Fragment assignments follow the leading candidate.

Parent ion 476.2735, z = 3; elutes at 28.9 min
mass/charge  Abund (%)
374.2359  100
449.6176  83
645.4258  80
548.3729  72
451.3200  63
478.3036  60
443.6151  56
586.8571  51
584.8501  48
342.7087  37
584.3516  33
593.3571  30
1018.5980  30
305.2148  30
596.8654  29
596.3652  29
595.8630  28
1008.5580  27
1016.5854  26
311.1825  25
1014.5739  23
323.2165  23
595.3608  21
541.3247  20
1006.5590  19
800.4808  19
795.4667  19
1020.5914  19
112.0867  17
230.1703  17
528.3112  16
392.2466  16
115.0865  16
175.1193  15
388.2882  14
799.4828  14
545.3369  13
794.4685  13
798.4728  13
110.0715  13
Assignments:
| m/z | ion |
|---|---|
| 451.3200 | y1 |
| 548.3729 | y2 |
| 645.4258 | y3 |
| 323.2165 | y3++ |
| 478.3036 | y6++ |
| 528.3112 | b3-H3PO4 |
| 342.7087 | b4-H3PO4++ |
| 443.6151 | p-H3PO4+++ |
| 311.1825 | int PGR |
| 112.0867 | Imm-R-NH3 |
| 305.2148 | tag ion |
Best hit: [TMTpro]-S[Phospho]PGRPPK[TMTpro]
Certainty: 99%
Chemical formula: C48[13C]14H106N13[15N]4O18P; Calculated mass: 1425.7990 Da; Mass error: -0.3 ppm; Bonds covered: 4 of 6; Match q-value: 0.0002; From protein: Delta(14)-sterol reductase LBR (LBR, Q14739); Neutral mass: 1425.799 Da; Residues whose order the peaks leave open: P2-R4

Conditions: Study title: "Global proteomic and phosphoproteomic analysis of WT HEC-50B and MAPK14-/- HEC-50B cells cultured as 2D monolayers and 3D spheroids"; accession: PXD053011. The sample was sourced from Homo sapiens. Experimental condition: strain: HEC-50B; material: cells; time: 12 days culture; extract: phosphopeptides (Fe-NTA enrichment); mixed conditions: wild type and MAPK14 knockout, 2D monolayer and 3D spheroid; fraction: 4. Protein cleavage by trypsin. Fragmentation: HCD; instrument: Orbitrap Exploris 480.